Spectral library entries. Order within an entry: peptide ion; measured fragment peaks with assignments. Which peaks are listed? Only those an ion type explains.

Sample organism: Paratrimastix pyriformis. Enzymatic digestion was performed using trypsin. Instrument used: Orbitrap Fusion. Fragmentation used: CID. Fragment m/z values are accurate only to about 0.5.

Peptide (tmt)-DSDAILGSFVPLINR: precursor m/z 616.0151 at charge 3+
272.15(2) y2-NH3
289.23(3) y2
402.25(3) y3
422.91(14) b6^2
451.38(17) b7^2
485.91(14) b8-H2O^2
494.92(12) b8^2
501.90(3) y9^2
515.26(2) y4
547.22(6) b3
559.42(100) b9-H2O^2
568.55(11) b9^2
612.34(23) y5
613.33(4) y5 13C
711.46(20) y6
712.46(9) y6 13C
731.37(18) b5
732.56(4) b5 13C
858.58(4) y7
970.46(6) b8-H2O
988.47(3) b8
1002.61(3) y9
Conf.: confident

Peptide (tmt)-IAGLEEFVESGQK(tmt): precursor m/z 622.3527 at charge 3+
376.30(62) y1
377.27(7) y1 13C
389.26(7) y5^2
421.73(5) b6^2
495.31(42) b7^2
504.32(38) y2
505.29(5) y2 13C
544.86(100) b8^2
561.41(44) y3
562.36(7) y3 13C
609.31(64) b9^2
643.86(6) b10-H2O^2
648.34(36) y4
652.78(33) b10^2
672.42(41) b11-H2O^2
713.34(7) b5
736.52(13) b12-H2O^2
745.37(14) b12^2
759.33(7) y5-H2O
777.43(22) y5
842.44(21) b6
843.38(4) b6 13C
989.64(26) b7
1088.61(21) b8
1217.69(5) b9
Conf.: confident